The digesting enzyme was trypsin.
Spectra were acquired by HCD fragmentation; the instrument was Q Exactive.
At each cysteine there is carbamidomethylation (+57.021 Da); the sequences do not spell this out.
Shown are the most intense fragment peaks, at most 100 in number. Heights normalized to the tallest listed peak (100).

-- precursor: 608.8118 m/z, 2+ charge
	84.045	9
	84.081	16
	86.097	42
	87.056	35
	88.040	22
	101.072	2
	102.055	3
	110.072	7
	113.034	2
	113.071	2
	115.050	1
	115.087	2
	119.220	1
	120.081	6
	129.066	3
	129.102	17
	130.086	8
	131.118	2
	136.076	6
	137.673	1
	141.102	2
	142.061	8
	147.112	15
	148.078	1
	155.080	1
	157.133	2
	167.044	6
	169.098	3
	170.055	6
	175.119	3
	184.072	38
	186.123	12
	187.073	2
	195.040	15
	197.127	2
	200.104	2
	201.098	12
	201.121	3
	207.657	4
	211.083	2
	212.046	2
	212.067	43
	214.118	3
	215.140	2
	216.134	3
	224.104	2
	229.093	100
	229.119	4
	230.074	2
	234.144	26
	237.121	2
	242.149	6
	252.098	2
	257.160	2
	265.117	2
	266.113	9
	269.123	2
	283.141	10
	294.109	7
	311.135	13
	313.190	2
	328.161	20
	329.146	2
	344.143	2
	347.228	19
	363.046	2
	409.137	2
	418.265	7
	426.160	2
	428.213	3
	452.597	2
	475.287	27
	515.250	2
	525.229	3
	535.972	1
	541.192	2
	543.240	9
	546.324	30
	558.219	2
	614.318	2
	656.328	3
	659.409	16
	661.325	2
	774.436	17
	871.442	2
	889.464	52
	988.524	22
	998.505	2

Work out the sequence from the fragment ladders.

Precursor (2+) at m/z 608.8118: neutral mass 1215.609 Da.

y series (read from the C-terminus; start 19.018, water plus a proton):
y1 147.112: +128.094 = K
y2 234.144: +87.032 = S
y3 347.228: +113.084 = L/I
y4 418.265: +71.037 = A
y5 475.287: +57.022 = G
y6 546.324: +71.037 = A
y7 659.409: +113.085 = L/I
y8 774.436: +115.027 = D
y9 889.464: +115.028 = D
y10 988.524: +99.060 = V
Intact peptide (MH+) less the final y ion: 228.09 = possibly D + L/I, or E + V, or M + P, or N + N

b series (read from the N-terminus; start 1.007, a proton):
b2 229.093: +228.086 = possibly M + P, or N + N
b3 328.161: +99.068 = V
b5 558.219: +230.058 = perhaps D + D

These steps get as far as <gap 228.086>VDDLAGALSK, leaving the gaps open. L is written for L/I.

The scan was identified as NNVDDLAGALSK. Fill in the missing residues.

NN accounts for the 228.086 gap (calc. 228.086).
Peptide mass: 1215.610 Da (calculated).

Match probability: 99%
Annotation: imm K-NH3 (84.081); imm L/I (86.097); a1 (87.056); imm D (88.040); internal AG-CO (101.072); internal AG (129.066); y1-H2O (129.102); y1-NH3 (130.086); y1 (147.112); internal NV-CO (186.123); internal AGA (200.104); a2 (201.098); b2-H2O (211.083); b2-NH3 (212.067); internal NV (214.118); y2-H2O (216.134); b2 (229.093); internal DL (229.119); y2 (234.144); internal LAG (242.149); b3-NH3 (311.135); b3 (328.161); internal NVD (329.146); internal DDL (344.143); y3 (347.228); y4 (418.265); b4-NH3 (426.160); y5 (475.287); b5-NH3 (541.192); y6 (546.324); b5 (558.219); y7 (659.409); y8 (774.436); y9 (889.464); y10 (988.524)